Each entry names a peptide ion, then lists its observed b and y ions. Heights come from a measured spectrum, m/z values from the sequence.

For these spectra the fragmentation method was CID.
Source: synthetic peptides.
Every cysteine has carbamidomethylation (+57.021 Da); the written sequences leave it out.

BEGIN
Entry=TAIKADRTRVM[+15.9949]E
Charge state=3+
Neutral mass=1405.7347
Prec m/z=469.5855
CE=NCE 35
148.060=0.7 <y1>
173.092=9.2 <b2>
207.639=0.1 <b4^2>
243.158=0.5 <b5^2>
286.176=2.1 <b3>
295.096=0.6 <y2>
300.671=0.1 <b6^2>
326.160=0.1 <y5^2>
378.722=2.0 <b7^2>
394.164=0.5 <y3>
404.211=17.3 <y6^2>
429.246=1.5 <b8^2>
461.724=2.3 <y7^2>
485.308=0.3 <b5>
497.243=20.1 <y8^2>
507.296=0.8 <b9^2>
550.265=0.4 <y4>
556.830=1.4 <b10^2>
561.290=42.6 <y9^2>
600.335=6.4 <b6>
617.832=100.0 <y10^2>
630.348=3.7 <b11^2>
651.313=1.3 <y5>
653.351=12.5 <y11^2>
807.414=0.8 <y6>
993.478=0.2 <y8>
END

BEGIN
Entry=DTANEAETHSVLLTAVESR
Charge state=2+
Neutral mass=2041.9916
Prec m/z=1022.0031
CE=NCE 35
391.194=7.4 <y3>
402.162=1.7 <b4>
485.199=0.3 <b9^2>
490.262=9.4 <y4>
494.295=0.3 <y9^2>
531.205=7.9 <b5>
561.299=21.7 <y5>
602.242=4.6 <b6>
606.341=2.3 <y11^2>
634.791=0.8 <b12^2>
656.865=1.8 <y12^2>
662.347=50.8 <y6>
691.333=0.3 <b13^2>
721.386=1.7 <y13^2>
731.284=6.3 <b7>
741.857=0.6 <b14^2>
756.904=18.1 <y14^2>
775.431=48.9 <y7>
777.376=1.2 <b15^2>
821.426=6.1 <y15^2>
832.332=8.7 <b8>
878.447=19.5 <y16^2>
888.515=78.9 <y8>
891.431=0.6 <b17^2>
913.966=21.3 <y17^2>
964.490=79.2 <y18^2>
969.391=30.8 <b9>
987.583=42.5 <y9>
1056.423=23.6 <b10>
1074.615=100.0 <y10>
1155.491=20.2 <b11>
1211.674=79.5 <y11>
1268.575=33.8 <b12>
1312.722=77.8 <y12>
1381.659=27.3 <b13>
1441.765=34.8 <y13>
1482.707=7.4 <b14>
1512.802=23.6 <y14>
1553.744=3.8 <b15>
1641.844=5.0 <y15>
1652.813=8.5 <b16>
1755.887=0.9 <y16>
1781.855=10.0 <b17>
1826.924=0.3 <y17>
1868.887=1.6 <b18>
END

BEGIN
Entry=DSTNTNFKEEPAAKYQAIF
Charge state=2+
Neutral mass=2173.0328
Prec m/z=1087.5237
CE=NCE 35
350.207=0.5 <y3>
418.157=1.5 <b4>
478.266=4.1 <y4>
519.205=5.4 <b5>
519.230=5.4 <b9^2>
569.301=4.2 <y10^2>
632.278=2.0 <b11^2>
633.247=7.8 <b6>
641.329=6.7 <y5>
697.869=3.0 <y12^2>
703.315=4.5 <b13^2>
767.363=1.1 <b14^2>
769.424=23.2 <y6>
771.404=6.2 <y13^2>
780.316=18.4 <b7>
828.425=9.3 <y14^2>
840.461=13.0 <y7>
848.894=7.8 <b15^2>
878.949=9.7 <y15^2>
908.411=31.8 <b8>
911.499=7.0 <y8>
912.924=34.5 <b16^2>
935.970=9.1 <y16^2>
948.442=22.6 <b17^2>
986.494=8.5 <y17^2>
1004.984=75.9 <b18^2>
1008.551=92.5 <y9>
1030.010=83.4 <y18^2>
1037.453=34.1 <b9>
1137.594=15.6 <y10>
1166.496=100.0 <b10>
1263.549=10.4 <b11>
1266.636=15.5 <y11>
1334.586=19.3 <b12>
1394.731=15.8 <y12>
1405.623=39.9 <b13>
1533.718=28.1 <b14>
1541.800=11.9 <y13>
1655.843=3.1 <y14>
1696.781=7.7 <b15>
1756.891=3.4 <y15>
1824.840=2.5 <b16>
1870.933=0.6 <y16>
END

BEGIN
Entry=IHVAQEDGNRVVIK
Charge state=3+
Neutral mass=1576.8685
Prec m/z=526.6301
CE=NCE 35
180.136=0.1 <y3^2>
211.132=0.1 <b4^2>
251.150=18.1 <b2>
260.197=1.6 <y2>
275.161=0.1 <b5^2>
307.721=0.1 <y5^2>
339.682=0.1 <b6^2>
350.219=7.8 <b3>
359.265=0.5 <y3>
393.253=13.5 <y7^2>
397.196=0.9 <b7^2>
421.256=1.5 <b4>
425.706=0.2 <b8^2>
450.767=4.1 <y8^2>
458.334=0.5 <y4>
482.728=0.8 <b9^2>
515.288=4.7 <y9^2>
549.314=0.6 <b5>
560.778=0.6 <b10^2>
579.317=2.7 <y10^2>
610.313=3.8 <b11^2>
614.836=16.6 <y11^2>
659.847=9.4 <b12^2>
664.370=100.0 <y12^2>
678.357=2.0 <b6>
716.389=5.7 <b13^2>
728.478=0.1 <y6>
732.900=4.3 <y13^2>
785.499=1.6 <y7>
793.384=4.1 <b7>
850.405=0.1 <b8>
900.526=0.4 <y8>
964.448=0.1 <b9>
1029.569=0.4 <y9>
1120.549=0.1 <b10>
1157.627=0.1 <y10>
1219.618=0.1 <b11>
1228.664=0.1 <y11>
1318.686=0.1 <b12>
END

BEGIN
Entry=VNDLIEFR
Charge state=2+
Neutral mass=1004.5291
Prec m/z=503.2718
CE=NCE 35
175.119=2.9 <y1>
214.119=20.2 <b2>
282.661=0.2 <y4^2>
322.187=25.9 <y2>
329.146=30.2 <b3>
339.203=0.3 <y5^2>
396.716=0.8 <y6^2>
442.230=33.0 <b4>
451.230=86.4 <y3>
453.738=4.2 <y7^2>
555.314=27.3 <b5>
564.314=100.0 <y4>
677.398=31.3 <y5>
684.356=9.5 <b6>
792.425=81.4 <y6>
831.425=3.3 <b7>
906.468=13.2 <y7>
END

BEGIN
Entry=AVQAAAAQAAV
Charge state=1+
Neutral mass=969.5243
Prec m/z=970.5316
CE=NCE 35
299.171=0.1 <b3>
370.208=1.1 <b4>
441.246=3.5 <b5>
459.256=0.1 <y5>
512.283=8.2 <b6>
530.293=0.9 <y6>
583.320=18.1 <b7>
601.330=0.8 <y7>
672.367=2.9 <y8>
711.378=18.7 <b8>
782.416=69.1 <b9>
800.426=1.6 <y9>
853.453=100.0 <b10>
END

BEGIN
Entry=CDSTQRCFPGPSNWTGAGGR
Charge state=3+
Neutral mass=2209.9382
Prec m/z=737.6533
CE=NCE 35
232.140=0.8 <y2>
276.065=2.8 <b2>
289.162=3.1 <y3>
360.199=3.7 <y4>
363.097=1.4 <b3>
374.656=1.2 <b6^2>
417.220=9.8 <y5>
453.215=1.9 <y9^2>
454.671=2.9 <b7^2>
464.145=3.0 <b4>
501.741=19.6 <y10^2>
518.268=19.0 <y6>
528.205=18.7 <b8^2>
530.252=1.7 <y11^2>
576.732=5.1 <b9^2>
578.778=100.0 <y12^2>
592.203=11.0 <b5>
605.242=15.7 <b10^2>
652.313=11.9 <y13^2>
653.769=6.4 <b11^2>
697.285=9.4 <b12^2>
704.347=12.9 <y7>
732.328=2.6 <y14^2>
748.304=3.1 <b6>
754.306=5.4 <b13^2>
810.378=8.6 <y15^2>
818.390=9.8 <y8>
847.346=15.3 <b14^2>
874.408=5.6 <y16^2>
897.870=4.8 <b15^2>
905.422=4.6 <y9>
908.335=7.0 <b7>
924.932=9.1 <y17^2>
926.380=4.5 <b16^2>
961.899=4.6 <b17^2>
968.448=20.9 <y18^2>
990.410=2.7 <b18^2>
1002.475=14.0 <y10>
1018.921=2.9 <b19^2>
1025.961=2.3 <y19^2>
1055.403=48.2 <b8>
1059.497=11.8 <y11>
1156.549=28.4 <y12>
1209.478=7.3 <b10>
1303.618=0.3 <y13>
1306.530=1.4 <b11>
1393.562=0.2 <b12>
END